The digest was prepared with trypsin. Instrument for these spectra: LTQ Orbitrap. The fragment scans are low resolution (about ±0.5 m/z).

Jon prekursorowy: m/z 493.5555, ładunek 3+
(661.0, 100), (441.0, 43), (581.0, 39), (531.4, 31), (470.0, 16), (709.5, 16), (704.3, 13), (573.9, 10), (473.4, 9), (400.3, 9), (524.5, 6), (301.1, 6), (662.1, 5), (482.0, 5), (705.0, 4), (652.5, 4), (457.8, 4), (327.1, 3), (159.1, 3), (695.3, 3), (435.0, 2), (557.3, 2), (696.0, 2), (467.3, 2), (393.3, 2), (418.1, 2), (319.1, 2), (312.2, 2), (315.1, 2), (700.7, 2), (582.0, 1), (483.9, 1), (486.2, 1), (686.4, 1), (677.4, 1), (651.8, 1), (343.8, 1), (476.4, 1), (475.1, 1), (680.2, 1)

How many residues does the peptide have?
A total of 12 residues.

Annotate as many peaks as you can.
m/z 557.3: y4
m/z 400.3: y6 2+
m/z 457.8: y7 2+
m/z 531.4: y8 2+
m/z 581.0: y9 2+
m/z 661.0: y10 2+
m/z 441.0: y10 3+
m/z 704.3: y11 2+
m/z 470.0: y11 3+
m/z 159.1: b2
m/z 418.1: b4
m/z 695.3: y11-H2O 2+
m/z 301.1: b3-H2O

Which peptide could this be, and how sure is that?
ASC(cam)VFDIEAC(pam)HR
Assignment confidence: highly likely